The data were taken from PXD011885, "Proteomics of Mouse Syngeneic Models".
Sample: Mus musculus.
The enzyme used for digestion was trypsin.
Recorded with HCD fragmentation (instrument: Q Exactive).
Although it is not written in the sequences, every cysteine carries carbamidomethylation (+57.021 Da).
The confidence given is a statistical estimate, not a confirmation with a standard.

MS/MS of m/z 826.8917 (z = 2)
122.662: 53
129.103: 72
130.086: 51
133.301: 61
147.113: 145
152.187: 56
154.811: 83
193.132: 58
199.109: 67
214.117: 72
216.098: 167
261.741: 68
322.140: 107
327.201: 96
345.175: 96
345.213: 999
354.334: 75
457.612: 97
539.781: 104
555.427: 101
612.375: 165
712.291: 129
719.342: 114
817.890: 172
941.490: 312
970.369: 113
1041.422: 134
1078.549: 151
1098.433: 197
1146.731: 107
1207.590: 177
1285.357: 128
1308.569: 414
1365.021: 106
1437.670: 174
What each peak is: 147.113 = y1 +K | 345.213 = y3 +PT | 612.375 = y6 +GPL | 941.490 = y9 +EEA | 1078.549 = y10 +H | 539.781 = y10++ | 1207.590 = y11 +E | 1437.670 = y13 +TE | 719.342 = y13++ | 216.098 = b2 +SQ | 712.291 = b6 | 970.369 = b8 +EE | 1041.422 = b9 +A | 1098.433 = b10 +G | 1308.569 = b12 +PL | 129.103 = y1-H2O | 130.086 = y1-NH3 | 327.201 = y3-H2O | 817.890 = precursor-H2O++ | 199.109 = internal PT
Call: SQTEEHEEAGPLPTK
How sure: almost certain, 99%
Other candidates: nothing close
Chemical formula: C69H109N19O28 | Matched intensity: 76% | Backbone bonds with an ion: 9 of 14 | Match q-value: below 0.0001 | Source protein: Transmembrane protein 59 (Tmem59, Q9QY73) | Species: Mus musculus | Observed mass: 1651.769 Da